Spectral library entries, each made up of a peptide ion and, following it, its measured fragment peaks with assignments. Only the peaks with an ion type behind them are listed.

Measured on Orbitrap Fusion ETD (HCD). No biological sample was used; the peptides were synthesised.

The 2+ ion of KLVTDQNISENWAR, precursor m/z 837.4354
101.107	66	a1
175.119	174	y1
185.164	51	int LV-CO
213.159	56	int LV
224.175	103	b2-H2O
225.159	69	b2-NH3
242.187	167	b2
246.156	112	y2
313.259	104	a3
323.244	187	b3-H2O
324.230	50	b3-NH3
341.254	396	b3
424.291	97	b4-H2O
432.234	83	y3
442.303	124	b4
546.280	252	y4
557.330	355	b5
675.320	116	y5
685.390	54	b6
762.353	710	y6
773.384	71	y13^2
782.408	43	b7-NH3
799.434	74	b7
828.429	405	prec-H2O^2
828.924	778	prec-NH3^2
875.436	338	y7
895.494	43	b8-NH3
912.511	155	b8
989.480	365	y8
1100.505	141	y9-NH3
1117.537	595	y9
1128.588	67	b10
1215.547	45	y10-NH3
1232.568	464	y10
1315.594	43	y11-H2O
1316.596	64	y11-NH3
1333.615	999	y11
1432.683	619	y12
1545.765	194	y13
1546.749	136	y13+i
Confidence: high

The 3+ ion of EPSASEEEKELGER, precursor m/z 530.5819
102.055	32	a1
131.082	134	int SA-CO
159.077	101	int SA
175.119	65	y1
181.097	248	y3^2
189.087	27	int SE-CO
199.107	22	a2
209.092	428	b2-H2O
217.082	55	int SE
228.098	25	int SAS-H2O
246.108	29	int SAS
259.092	24	int EE
296.124	197	b3-H2O
346.125	39	int SEE
361.183	194	y3
366.206	49	y6^2
367.159	50	b4-H2O
421.723	45	y7-H2O^2
430.727	39	y7^2
454.191	25	b5-H2O
474.267	162	y4
475.166	21	int SEEE
486.245	144	y8-H2O^2
487.567	123	y13^3
495.248	106	y8^2
550.765	144	y9-H2O^2
559.770	181	y9^2
594.280	124	y10-H2O^2
629.799	50	y11-H2O^2
638.804	401	y11^2
673.316	134	y12-H2O^2
682.320	999	y12^2
730.853	24	y13^2
731.407	96	y6
860.448	89	y7
989.488	65	y8
1098.456	32	b10-H2O
1205.565	17	y10
Confidence: high

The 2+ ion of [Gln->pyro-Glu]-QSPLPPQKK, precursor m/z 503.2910
129.102	66	y1-H2O
130.086	17	y1-NH3
147.113	51	y1
183.149	105	int PL-CO
211.144	59	int PL
226.119	14	int PQ
268.130	25	a3
275.208	24	y2
278.113	210	b3-H2O
296.124	449	b3
299.190	133	y5^2
323.170	28	int PPQ
354.212	12	int PQK
381.214	138	a4
403.264	15	y3
404.258	90	y7^2
409.208	86	b4
451.266	69	int PPQK
500.320	135	y4
597.372	999	y5
710.453	38	y6
Confidence: high